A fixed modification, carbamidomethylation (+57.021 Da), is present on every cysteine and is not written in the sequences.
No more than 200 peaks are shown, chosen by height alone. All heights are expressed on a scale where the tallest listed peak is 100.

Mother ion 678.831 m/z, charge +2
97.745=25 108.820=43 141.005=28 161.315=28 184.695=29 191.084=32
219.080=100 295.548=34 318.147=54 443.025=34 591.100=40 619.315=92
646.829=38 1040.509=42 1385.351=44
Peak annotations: [(619.315, "y5"), (219.080, "b2 +M[Oxidation]A"), (318.147, "b3 +V"), (191.084, "a2"), (646.829, "p-CH4SO++")]
Sequence: M[Oxidation]AVYEKPEM[Oxidation]VK - 0.90
Bond coverage: 3 of 10 | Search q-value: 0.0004 | Source protein: Protein involved in polysaccharide export, contains SLBB domain of the beta-grasp fold (SAMN05444388_103343, A0A1M5L632) | Location: 584-594 | Protein's organism: Flavobacterium johnsoniae | Measured neutral mass: 1355.647 Da | Residues whose order the peaks leave open: M1-A2, Y4-K6, P7-K11

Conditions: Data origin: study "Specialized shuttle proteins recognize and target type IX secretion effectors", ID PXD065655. Sample: Flavobacterium johnsoniae. Conditions of this sample: strain: CJ1827 (streptomycin-resistant derivative of ATCC 17061); material: cell lysate; medium: Casitone Yeast Extract (CYE); extract: anti-GFP co-immunoprecipitation after DSSO cross-linking. Enzyme: trypsin. The data come from Q Exactive Plus. Fragment peaks have been charge-reduced to 1+ wherever their charge could be determined.